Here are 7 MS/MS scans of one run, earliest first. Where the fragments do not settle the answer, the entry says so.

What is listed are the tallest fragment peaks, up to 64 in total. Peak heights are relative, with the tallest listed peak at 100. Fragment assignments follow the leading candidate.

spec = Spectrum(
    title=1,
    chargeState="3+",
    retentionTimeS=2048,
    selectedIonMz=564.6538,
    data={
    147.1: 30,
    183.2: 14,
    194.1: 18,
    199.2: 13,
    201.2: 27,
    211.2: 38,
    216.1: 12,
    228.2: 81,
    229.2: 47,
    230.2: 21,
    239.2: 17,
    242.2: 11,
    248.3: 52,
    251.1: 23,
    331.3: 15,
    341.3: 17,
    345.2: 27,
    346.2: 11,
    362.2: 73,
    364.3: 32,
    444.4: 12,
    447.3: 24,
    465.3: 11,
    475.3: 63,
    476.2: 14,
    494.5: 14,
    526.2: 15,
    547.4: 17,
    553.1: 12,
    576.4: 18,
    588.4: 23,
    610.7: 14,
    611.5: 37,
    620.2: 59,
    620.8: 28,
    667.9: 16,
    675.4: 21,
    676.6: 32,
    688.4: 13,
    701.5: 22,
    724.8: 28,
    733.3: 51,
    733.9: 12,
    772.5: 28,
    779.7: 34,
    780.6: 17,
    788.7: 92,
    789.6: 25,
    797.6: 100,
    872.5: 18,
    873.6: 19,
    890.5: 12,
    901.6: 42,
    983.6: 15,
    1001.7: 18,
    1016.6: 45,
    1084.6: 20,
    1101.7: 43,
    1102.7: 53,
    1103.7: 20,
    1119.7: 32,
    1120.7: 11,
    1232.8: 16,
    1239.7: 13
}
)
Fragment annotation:
y1 +K 147.1
y2 +T 248.3
y3 +N 362.2
y4 +I 475.3
y5 +L 588.4
y6 +S 675.4
y8 +NT 890.5
y10 +T(-h2o)Q 1101.7
y11²⁺ +H 620.2
y12²⁺ +L 676.6
y13²⁺ +L 733.3
b2 +VQ 228.2
b3 +L 341.3
b10²⁺ 553.1
y3-NH3 345.2
y8-H2O 872.5
y8-NH3 873.6
y10-NH3 1084.6
b2-NH3 211.2
y4 iso1 476.2
Match: VQLLHT(-h2o)QNTSLINTK (fair); else VQLLHTQNT(-h2o)SLINTK (speculative)
The doubt is over which residue is modified.

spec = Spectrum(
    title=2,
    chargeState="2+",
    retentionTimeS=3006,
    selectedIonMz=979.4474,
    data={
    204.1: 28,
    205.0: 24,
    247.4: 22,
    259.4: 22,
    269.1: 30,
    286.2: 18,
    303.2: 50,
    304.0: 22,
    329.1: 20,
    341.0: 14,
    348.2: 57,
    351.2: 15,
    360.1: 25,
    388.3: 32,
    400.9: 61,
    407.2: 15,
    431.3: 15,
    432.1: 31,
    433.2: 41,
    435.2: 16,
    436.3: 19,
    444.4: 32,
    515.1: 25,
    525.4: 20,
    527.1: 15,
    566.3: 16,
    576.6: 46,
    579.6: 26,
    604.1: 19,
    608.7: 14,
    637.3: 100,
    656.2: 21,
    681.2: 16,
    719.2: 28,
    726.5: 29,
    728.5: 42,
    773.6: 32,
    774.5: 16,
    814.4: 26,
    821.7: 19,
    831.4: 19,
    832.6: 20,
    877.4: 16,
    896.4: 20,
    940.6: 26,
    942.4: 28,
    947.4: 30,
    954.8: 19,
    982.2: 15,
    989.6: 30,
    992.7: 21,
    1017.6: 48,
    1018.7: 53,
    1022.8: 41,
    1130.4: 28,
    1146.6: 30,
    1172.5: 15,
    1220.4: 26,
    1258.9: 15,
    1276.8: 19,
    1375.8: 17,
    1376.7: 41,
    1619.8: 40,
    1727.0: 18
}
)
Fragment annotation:
y2 +GK 204.1
y3 +V 303.2
y4 +E 432.1
y8 831.4
y10 +AD 1017.6
y13 +TEQ 1375.8
b3 +MTD 348.2
b4 +S 435.2
b8 940.6
y3-NH3 286.2
y8-NH3 814.4
a4 407.2
Match: MTDSFTEQADQVTAEVGK with an M+1 precursor (tentative); else MTDSFTEQADQ(deam)VTAEVGK (speculative); else MTDSFTEQ(deam)ADQVTAEVGK (speculative)
From protein: Dihydropteridine reductase (QDPR, P09417)

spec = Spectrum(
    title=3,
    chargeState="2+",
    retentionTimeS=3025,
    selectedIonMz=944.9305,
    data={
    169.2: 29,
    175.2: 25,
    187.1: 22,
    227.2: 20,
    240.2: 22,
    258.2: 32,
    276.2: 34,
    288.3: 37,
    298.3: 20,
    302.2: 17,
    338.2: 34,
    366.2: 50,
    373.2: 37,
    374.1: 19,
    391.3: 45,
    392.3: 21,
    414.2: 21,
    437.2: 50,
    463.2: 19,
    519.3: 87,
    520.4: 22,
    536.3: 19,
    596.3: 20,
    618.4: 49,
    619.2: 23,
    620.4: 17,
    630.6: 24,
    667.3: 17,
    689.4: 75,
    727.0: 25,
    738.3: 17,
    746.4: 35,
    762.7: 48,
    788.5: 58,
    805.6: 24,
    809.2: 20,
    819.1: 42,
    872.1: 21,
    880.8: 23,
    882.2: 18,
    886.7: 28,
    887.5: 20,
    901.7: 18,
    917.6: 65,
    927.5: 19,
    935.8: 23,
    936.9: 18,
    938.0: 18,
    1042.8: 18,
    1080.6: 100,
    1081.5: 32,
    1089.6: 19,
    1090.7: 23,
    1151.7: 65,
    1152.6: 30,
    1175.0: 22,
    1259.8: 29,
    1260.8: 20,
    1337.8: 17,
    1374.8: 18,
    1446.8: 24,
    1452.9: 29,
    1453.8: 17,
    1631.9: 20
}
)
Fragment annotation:
y2 +EK 276.2
y3 +D 391.3
y4 +K 519.3
y5 +V 618.4
y6 +A 689.4
y7 +V 788.5
y8 +E 917.6
y9 +Y 1080.6
y10 +A 1151.7
y12 +DA 1337.8
y13 +D 1452.9
y13²⁺ 727.0
y14²⁺ +A 762.7
y15²⁺ +L 819.1
b3 +C(triox)TL 366.2
b4 +A 437.2
b6 +DD 667.3
b7 +A 738.3
b8 +A 809.2
b16²⁺ 872.1
y2-H2O 258.2
a3 338.2
parent-H2O²⁺ 935.8
y4 iso1 520.4
y5 iso1 619.2
y9 iso1 1081.5
y10 iso1 1152.6
y13 iso1 1453.8
Match: C(triox)TLADDAAYEVAVKDEK (fair)

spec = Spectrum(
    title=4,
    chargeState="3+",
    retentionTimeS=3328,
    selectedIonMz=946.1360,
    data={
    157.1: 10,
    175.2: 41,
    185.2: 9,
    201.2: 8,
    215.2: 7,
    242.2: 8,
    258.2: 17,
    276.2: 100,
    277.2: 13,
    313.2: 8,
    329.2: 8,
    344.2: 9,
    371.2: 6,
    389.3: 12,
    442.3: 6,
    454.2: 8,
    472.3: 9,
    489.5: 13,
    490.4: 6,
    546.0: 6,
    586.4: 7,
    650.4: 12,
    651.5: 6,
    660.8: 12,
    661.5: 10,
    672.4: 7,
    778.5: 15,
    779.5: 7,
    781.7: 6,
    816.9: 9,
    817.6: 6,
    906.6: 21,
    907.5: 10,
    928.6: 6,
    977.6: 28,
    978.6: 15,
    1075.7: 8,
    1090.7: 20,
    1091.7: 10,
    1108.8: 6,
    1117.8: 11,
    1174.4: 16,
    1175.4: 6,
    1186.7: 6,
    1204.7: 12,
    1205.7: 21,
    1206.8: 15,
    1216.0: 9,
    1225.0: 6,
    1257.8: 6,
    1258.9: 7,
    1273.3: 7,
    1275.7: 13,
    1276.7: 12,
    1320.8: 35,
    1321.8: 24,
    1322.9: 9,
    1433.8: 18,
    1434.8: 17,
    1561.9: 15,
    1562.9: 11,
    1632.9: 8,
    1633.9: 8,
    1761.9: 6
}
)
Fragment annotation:
y2 +T(fo)K 276.2
y3 +L 389.3
y9 1075.7
y10 +E 1204.7
y11 +A 1275.7
b2 +AL 185.2
b3 +Q 313.2
b4 +E 442.3
b6 +AH 650.4
b7 +Q 778.5
b8 +Q 906.6
b9 +A 977.6
b9²⁺ 489.5
b10 +L 1090.7
b10²⁺ 546.0
b11 +D 1205.7
b12 +D 1320.8
b12²⁺ 660.8
b13 +L 1433.8
b14 +Q 1561.9
b14²⁺ 781.7
b15 +A 1632.9
b16 +E 1761.9
b21²⁺ 1174.4
b22²⁺ +T 1225.0
y2-H2O 258.2
y3-H2O 371.2
y4-H2O 472.3
y5-H2O 586.4
y8-H2O 928.6
y10-H2O 1186.7
y11-H2O 1257.8
y11-NH3 1258.9
a2 or b3²⁺ 157.1
b6 iso1 651.5
b7 iso1 779.5
b8 iso1 907.5
b9 iso1 978.6
b10 iso1 1091.7
b11 iso1 1206.8
y11 iso1 1276.7
b12 iso1 1321.8
b13 iso1 1434.8
b14 iso1 1562.9
b15 iso1 1633.9
Match: ALQEAHQQALDDLQAEEDKVNTLT(fo)K (fair); else ALQEAHQQALDDLQAEEDKVNTLTK(fo) (speculative)
The doubt is over which residue is modified.
From protein: Myosin-7 (MYH7, P12883)

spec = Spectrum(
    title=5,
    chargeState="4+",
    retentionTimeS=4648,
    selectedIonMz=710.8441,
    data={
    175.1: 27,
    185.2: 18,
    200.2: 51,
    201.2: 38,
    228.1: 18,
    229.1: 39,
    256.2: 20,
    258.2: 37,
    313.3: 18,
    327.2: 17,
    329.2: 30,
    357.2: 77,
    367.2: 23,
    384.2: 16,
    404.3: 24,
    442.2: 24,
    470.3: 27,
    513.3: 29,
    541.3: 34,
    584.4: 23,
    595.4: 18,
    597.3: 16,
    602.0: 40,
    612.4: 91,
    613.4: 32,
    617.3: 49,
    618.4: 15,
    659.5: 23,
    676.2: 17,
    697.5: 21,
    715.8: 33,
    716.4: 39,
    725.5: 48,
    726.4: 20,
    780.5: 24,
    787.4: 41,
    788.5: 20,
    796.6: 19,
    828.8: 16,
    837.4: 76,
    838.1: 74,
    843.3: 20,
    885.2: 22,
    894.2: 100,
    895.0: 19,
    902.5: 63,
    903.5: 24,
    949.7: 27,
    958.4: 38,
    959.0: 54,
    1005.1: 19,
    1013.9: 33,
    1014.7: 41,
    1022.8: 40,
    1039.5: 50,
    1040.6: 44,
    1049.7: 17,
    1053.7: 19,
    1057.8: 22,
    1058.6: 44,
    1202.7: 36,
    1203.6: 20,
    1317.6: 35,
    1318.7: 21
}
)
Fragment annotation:
y1 +R 175.1
y3 +ND 404.3
y5 +NV 617.3
y6 +V 716.4
y7 +A 787.4
y8 +D 902.5
y9 +H 1039.5
y10 +Y 1202.7
y10²⁺ 602.0
y11 +D 1317.6
y11²⁺ 659.5
y12²⁺ +L 715.8
y13²⁺ +E 780.5
y14²⁺ +N 837.4
y15²⁺ +L 894.2
y16²⁺ +E 958.4
y17²⁺ +Q(deam) 1022.8
y18²⁺ +A 1058.6
b2 +VE 229.1
b3 +Q 357.2
b4 +I 470.3
b5 +A 541.3
b6 +A 612.4
b7 +I 725.5
b8 +A 796.6
y16-H2O²⁺ 949.7
y18-H2O²⁺ 1049.7
b6-NH3 595.4
a3 329.2
a5 513.3
a6 or b11²⁺ 584.4
b6 iso1 613.4
y5 iso1 618.4
b7 iso1 726.4
y7 iso1 788.5
y8 iso1 903.5
y10 iso1 1203.6
y11 iso1 1318.7
Match: VEQIAAIAQ(deam)ELNELDYHDAVNVNDR (speculative); else VEQIAAIAQELN(deam)ELDYHDAVNVNDR (speculative); else VEQIAAIAQELNELDYHDAVNVNDR with an M+1 precursor (speculative)
From protein: Alpha-actinin-2 (ACTN2, P35609)

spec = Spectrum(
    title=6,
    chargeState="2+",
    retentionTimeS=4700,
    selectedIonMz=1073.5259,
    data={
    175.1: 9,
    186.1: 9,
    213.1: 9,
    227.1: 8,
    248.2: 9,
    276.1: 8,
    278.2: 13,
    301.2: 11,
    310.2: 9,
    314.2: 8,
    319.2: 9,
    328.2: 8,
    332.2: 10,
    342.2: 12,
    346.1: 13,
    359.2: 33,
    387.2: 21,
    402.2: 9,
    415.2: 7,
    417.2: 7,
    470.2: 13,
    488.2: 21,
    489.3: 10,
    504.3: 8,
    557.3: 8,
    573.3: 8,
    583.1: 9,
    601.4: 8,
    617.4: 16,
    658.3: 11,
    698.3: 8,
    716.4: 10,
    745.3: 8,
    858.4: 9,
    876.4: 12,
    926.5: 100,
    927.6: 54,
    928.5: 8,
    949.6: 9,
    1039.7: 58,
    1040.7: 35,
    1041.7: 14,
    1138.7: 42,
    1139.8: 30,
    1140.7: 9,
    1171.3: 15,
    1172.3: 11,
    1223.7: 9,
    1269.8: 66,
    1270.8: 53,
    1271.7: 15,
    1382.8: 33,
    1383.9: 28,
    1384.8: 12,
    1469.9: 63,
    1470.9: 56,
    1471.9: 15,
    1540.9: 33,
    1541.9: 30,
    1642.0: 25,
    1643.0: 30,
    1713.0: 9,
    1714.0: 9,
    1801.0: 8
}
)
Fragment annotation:
y1 +R 175.1
y3 +PS 359.2
y4 +E 488.2
y5 +E 617.4
y6 +V 716.4
y8 +PL 926.5
y9 +L 1039.7
y10 +V 1138.7
y11 +M 1269.8
y12 +L 1382.8
y13 +S 1469.9
y14 +A 1540.9
y15 +T 1642.0
y16 +A 1713.0
b2 +GQ 186.1
b3 +C(cam) 346.1
b5 +SA 504.3
b9 876.4
y3-NH3 342.2
y4-H2O 470.2
y6-H2O 698.3
b3-H2O 328.2
b4-H2O 415.2
b7-H2O 658.3
b8-H2O 745.3
b9-H2O 858.4
y8 iso1 927.6
y9 iso1 1040.7
y10 iso1 1139.8
y11 iso1 1270.8
y12 iso1 1383.9
y13 iso1 1470.9
y14 iso1 1541.9
y15 iso1 1643.0
y16 iso1 1714.0
Match: GQC(cam)SATASLMVLPLVEEPSR with an M+1 precursor (tentative)

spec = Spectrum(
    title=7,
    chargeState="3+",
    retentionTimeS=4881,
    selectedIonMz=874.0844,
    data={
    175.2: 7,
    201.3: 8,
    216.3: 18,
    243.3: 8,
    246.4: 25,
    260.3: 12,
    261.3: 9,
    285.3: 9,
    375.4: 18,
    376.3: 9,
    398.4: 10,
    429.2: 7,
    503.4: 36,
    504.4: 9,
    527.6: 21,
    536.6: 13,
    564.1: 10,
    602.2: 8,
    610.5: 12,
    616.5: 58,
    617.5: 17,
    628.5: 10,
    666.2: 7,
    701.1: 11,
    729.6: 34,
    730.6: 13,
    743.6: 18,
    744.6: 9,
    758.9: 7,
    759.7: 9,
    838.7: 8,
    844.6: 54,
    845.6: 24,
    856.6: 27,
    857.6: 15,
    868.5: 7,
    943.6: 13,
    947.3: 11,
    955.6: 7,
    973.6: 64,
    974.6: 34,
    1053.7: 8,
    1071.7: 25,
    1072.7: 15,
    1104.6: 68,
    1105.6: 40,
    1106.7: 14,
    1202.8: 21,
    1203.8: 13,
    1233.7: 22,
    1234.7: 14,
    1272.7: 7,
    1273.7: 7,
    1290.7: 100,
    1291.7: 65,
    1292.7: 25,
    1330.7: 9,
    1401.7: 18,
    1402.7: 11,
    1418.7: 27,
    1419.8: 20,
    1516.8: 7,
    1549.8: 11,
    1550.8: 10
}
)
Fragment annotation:
y1 +R 175.2
y2 +A 246.4
y3 +E 375.4
y4 +Q 503.4
y5 +L 616.5
y6 +I 729.6
y7 +D 844.6
y8 +E 973.6
y9 +M 1104.6
y10 +E 1233.7
y11 +G 1290.7
y12 +Q 1418.7
y13 +M 1549.8
b2 +KK(fo) 285.3
b3 +L 398.4
b4 +E 527.6
b5 +T 628.5
b6 +D 743.6
b7 +I 856.6
b7²⁺ 429.2
b8 +S 943.6
b9 +Q 1071.7
b9²⁺ 536.6
b10 +M 1202.8
b10²⁺ 602.2
b11 +Q 1330.7
b11²⁺ 666.2
b13 +GE 1516.8
b13²⁺ 758.9
y8-H2O 955.6
y11-H2O 1272.7
b5-H2O 610.5
b7-H2O 838.7
b9-H2O 1053.7
parent-H2O³⁺ 868.5
y4 iso1 504.4
y5 iso1 617.5
y6 iso1 730.6
b6 iso1 744.6
y7 iso1 845.6
b7 iso1 857.6
y8 iso1 974.6
b9 iso1 1072.7
y9 iso1 1105.6
b10 iso1 1203.8
y10 iso1 1234.7
y11 iso1 1291.7
y12 iso1 1419.8
y13 iso1 1550.8
Match: KK(fo)LETDISQMQGEMEDILQEAR (fair); else K(fo)KLETDISQMQGEMEDILQEAR (speculative)
The doubt is over which residue is modified.
From protein: Myosin-2 (MYH2, Q9UKX2)

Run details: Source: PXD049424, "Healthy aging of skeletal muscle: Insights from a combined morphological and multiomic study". The analysed material came from Homo sapiens. The digest was prepared with trypsin. These are HCD spectra acquired on Orbitrap Fusion Lumos. Fragment tolerance: 0.5 m/z.